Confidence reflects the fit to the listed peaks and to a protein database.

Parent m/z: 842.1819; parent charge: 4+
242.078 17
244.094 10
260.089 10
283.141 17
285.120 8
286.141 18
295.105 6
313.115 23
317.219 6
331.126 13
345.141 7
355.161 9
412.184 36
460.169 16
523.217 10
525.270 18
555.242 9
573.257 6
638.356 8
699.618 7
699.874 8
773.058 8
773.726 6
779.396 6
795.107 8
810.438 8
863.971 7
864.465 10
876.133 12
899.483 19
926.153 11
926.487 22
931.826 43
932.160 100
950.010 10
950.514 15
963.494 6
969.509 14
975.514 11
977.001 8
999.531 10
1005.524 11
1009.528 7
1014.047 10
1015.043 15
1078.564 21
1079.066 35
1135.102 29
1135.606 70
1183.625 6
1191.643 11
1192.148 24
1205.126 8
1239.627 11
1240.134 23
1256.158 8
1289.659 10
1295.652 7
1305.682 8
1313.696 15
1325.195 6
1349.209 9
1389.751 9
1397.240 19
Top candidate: LDGSAEPANEILEQTAHDRPLVAQTYSAAVAK
Estimated confidence: 0.90
Runners-up: nothing close
Modifications: none
Calculated mass: 3364.6899 Da
Precursor error: +2.5 ppm
Matched intensity: 65%
Bonds covered: 13 of 31
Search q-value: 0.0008
From protein: WD repeat domain phosphoinositide-interacting protein 2 (wipi2, A0A8M1P910)
Protein's organism: Danio rerio
Residues whose order the peaks leave open: L1-G3, S4-E6, P7-N9, H17-V22, A23-Q24, T25-A29, V30-K32
Ion assignments: 242.08 -> internal DGS-H2O, 260.09 -> internal DGS, 283.14 -> internal PAN, 286.14 -> b3, 317.22 -> y3, 331.13 -> internal DGSA, 345.14 -> internal GSAE, 355.16 -> b4-H2O, 412.18 -> internal EPAN, 525.27 -> internal PANEI, 555.24 -> b6-H2O, 573.26 -> b6, 638.36 -> internal PANEIL, 810.44 -> y8, 863.97 -> y16++, 864.47 -> y16++ isotope, 899.48 -> y17++, 931.83 -> y26+++, 932.16 -> y26+++ isotope, 950.01 -> y18++, 950.51 -> y18++ isotope, 1005.52 -> y19-NH3++, 1009.53 -> y10, 1014.05 -> y19++, 1078.56 -> y20++, 1079.07 -> y20++ isotope, 1135.10 -> y21++, 1135.61 -> y21++ isotope, 1191.64 -> y22++, 1192.15 -> y22++ isotope, 1256.16 -> y23++, 1397.24 -> y26++

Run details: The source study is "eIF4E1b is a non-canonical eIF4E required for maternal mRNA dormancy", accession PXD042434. Derived from Danio rerio. Proteins were cut into peptides with trypsin. The method of fragmentation was HCD.